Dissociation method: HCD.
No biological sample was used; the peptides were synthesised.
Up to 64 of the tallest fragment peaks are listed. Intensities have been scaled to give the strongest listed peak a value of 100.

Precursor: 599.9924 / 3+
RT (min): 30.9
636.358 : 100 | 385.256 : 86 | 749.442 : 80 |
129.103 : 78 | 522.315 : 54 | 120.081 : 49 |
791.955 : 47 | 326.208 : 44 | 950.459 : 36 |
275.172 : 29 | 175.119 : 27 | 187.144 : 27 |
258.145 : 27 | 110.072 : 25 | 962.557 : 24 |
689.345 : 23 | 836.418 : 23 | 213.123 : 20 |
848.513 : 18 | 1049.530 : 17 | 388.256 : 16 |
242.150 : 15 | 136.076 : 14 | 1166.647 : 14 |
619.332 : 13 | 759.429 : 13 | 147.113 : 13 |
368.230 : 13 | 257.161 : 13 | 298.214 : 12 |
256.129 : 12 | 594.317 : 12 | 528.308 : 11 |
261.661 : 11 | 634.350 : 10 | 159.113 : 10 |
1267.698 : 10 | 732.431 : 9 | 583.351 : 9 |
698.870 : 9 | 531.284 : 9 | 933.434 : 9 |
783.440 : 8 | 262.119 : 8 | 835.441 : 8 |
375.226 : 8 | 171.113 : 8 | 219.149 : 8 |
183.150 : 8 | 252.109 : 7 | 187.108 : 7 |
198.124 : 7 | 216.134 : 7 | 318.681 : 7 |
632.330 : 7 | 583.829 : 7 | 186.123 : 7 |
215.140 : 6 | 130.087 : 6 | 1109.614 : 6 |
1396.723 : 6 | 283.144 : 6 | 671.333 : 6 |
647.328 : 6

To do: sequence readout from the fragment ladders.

The neutral mass of the precursor (m/z 599.9924, 3+) is 1796.955 Da.

Reading from the C-terminal end, the y series starts at water plus a proton (19.018):
y1 175.119: +156.101 = R
y3 385.256: +210.137 = maybe L/I + P; order not shown
y4 522.315: +137.059 = H
y5 636.358: +114.043 = N
y6 749.442: +113.084 = L/I
y7 848.513: +99.071 = V
y8 962.557: +114.044 = N
y9 1109.614: +147.057 = F
y10 1166.647: +57.033 = G
y11 1267.698: +101.051 = T
y12 1396.723: +129.025 = E
Gap between the last y ion and the whole peptide (MH+): 401.24 = residues left unassigned

Series: b; read from: N-terminus; start: a proton (1.007):
b2 216.134: +215.127 = maybe K + S; order not shown
b 531.284: +315.150 = residues left unassigned
b 632.330: +101.046 = T
b 689.345: +57.015 = G
b 836.418: +147.073 = F
b 950.459: +114.041 = N
b 1049.530: +99.071 = V

b 216.134 plus y 1396.723 differs from the neutral mass plus two protons by 186.11 = maybe S + V; order not shown

Reading, N- to C-terminus: [gap 215.127][gap 186.11]ETGFNVLNH[gap 210.137]R (unresolved stretches are given as masses). Leu and Ile weigh the same, so both are written L.

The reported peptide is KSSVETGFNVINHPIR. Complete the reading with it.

215.127: KS, 215.127 by calculation
186.11: SV, 186.100 by calculation
210.137: PI, 210.137 by calculation
The peptide's calculated mass is 1796.953 Da.

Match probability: 99%
Peak identities: 636.358: y5 | 385.256: y3 | 749.442: y6 | 522.315: y4 | 120.081: F immonium | 950.459: b9 | 275.172: a3 | 175.119: y1 | 110.072: H immonium | 962.557: y8 | 689.345: b7 | 836.418: b8 | 848.513: y7 | 1049.530: b10 | 1166.647: y10 | 619.332: y5-NH3 | 368.230: y3-NH3 | 594.317: precursor-NH3+++ | 261.661: y4++ | 634.350: y11++ | 159.113: SV-CO internal | 1267.698: y11 | 698.870: y12++ | 531.284: b5 | 933.434: b9-NH3 | 262.119: FN internal | 835.441: y15++ | 375.226: y6++ | 252.109: NH internal | 187.108: SV internal | 198.124: b2-H2O | 216.134: b2 | 318.681: y5++ | 632.330: b6 | 583.829: y10++ | 1109.614: y9 | 1396.723: y12 | 671.333: b7-H2O